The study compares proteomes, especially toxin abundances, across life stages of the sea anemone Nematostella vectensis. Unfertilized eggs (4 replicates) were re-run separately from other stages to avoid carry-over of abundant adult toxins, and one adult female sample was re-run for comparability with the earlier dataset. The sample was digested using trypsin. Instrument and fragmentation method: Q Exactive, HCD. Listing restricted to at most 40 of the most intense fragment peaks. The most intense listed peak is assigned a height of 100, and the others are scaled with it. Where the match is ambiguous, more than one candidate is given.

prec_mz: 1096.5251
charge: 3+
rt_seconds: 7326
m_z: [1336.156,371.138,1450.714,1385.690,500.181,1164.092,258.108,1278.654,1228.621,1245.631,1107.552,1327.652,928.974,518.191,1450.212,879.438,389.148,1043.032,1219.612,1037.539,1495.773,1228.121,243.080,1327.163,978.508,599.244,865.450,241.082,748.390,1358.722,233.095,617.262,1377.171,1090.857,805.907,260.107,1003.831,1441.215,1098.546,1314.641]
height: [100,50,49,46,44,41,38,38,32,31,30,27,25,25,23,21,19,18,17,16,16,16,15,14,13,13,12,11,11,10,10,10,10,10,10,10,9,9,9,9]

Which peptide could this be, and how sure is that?
EMQEVDTQLEEVVFDHLHATAYQGTALGR
Posterior probability: 99%

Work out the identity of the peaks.
865.45 (y8), 1037.54 (y10), 1245.63 (y12), 1358.72 (y13), 1495.77 (y14), 748.39 (y14(2+)), 805.91 (y15(2+)), 879.44 (y16(2+)), 928.97 (y17(2+)), 978.51 (y18(2+)), 1043.03 (y19(2+)), 1107.55 (y20(2+)), 1164.09 (y21(2+)), 1228.12 (y22(2+)), 1278.65 (y23(2+)), 1336.16 (y24(2+)), 1385.69 (y25(2+)), 1450.21 (y26(2+)), 389.15 (b3), 518.19 (b4), 617.26 (b5), 1098.55 (y20-H2O(2+)), 1219.61 (y22-NH3(2+)), 1327.16 (y24-H2O(2+)), 1327.65 (y24-NH3(2+)), 1377.17 (y25-NH3(2+)), 1441.22 (y26-H2O(2+)), 243.08 (b2-H2O), 371.14 (b3-H2O), 500.18 (b4-H2O), 599.24 (b5-H2O), 233.10 (a2), 1090.86 (parent-NH3(3+)), 258.11 (internal QE), 260.11 (internal MQ), 1228.62 (y22(2+) isotope), 1450.71 (y26(2+) isotope)

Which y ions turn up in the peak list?
y8, y10, y12, y13, y14, y15, y16, y17, y18, y19, y20, y21, y22, y23, y24, y25 and y26.

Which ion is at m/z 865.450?
m/z 865.450, ion y8, the last 8 residues (YQGTALGR), charge 1+.

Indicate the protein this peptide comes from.
Mitochondrial-processing peptidase subunit beta (NEMVEDRAFT_v1g168160, A7S9Y6), residues 178 to 206.